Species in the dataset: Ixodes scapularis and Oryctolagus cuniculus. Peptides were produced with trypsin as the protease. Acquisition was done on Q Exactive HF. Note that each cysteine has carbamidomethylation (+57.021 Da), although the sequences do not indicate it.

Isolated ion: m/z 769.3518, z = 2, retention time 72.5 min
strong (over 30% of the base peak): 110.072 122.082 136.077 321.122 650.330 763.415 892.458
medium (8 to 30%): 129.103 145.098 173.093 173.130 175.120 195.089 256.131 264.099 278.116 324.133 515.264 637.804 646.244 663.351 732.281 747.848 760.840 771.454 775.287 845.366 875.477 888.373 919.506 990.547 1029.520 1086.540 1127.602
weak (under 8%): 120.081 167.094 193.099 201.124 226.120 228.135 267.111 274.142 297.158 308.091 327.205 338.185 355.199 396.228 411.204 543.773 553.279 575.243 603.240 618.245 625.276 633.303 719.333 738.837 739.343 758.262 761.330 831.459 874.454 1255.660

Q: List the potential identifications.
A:
1. (carb)-GYGMGHELPTNYR [very likely]

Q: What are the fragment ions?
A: Imm-H = 110.072, Imm-Y = 136.077, int GH-CO = 167.094, y1 = 175.120, int GH = 195.089, b2 = 264.099, int HE = 267.111, int NY = 278.116, b3 = 321.122, int GHE = 324.133, y2 = 338.185, y8++ = 515.264, y9++ = 543.773, y4 = 553.279, a6 = 618.245, y5-NH3 = 633.303, y11++ = 637.804, b6 = 646.244, y5 = 650.330, y12++ = 719.333, precursor-NH3++ = 760.840, y6 = 763.415, b7 = 775.287, y7-H2O = 874.454, b8 = 888.373, y7 = 892.458, y8 = 1029.520, y9 = 1086.540

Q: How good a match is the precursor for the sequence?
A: m/z calculated: 769.3463. Resulting error: +7.2 ppm.

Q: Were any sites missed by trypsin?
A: Zero missed sites.

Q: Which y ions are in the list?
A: y1, y2, y4, y5, y6, y7, y8, y9, y11 and y12.

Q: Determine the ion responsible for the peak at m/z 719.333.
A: The annotation at m/z 719.333 is y12++, which stands for the last 12 residues (YGMGHELPTNYR), charge 2+.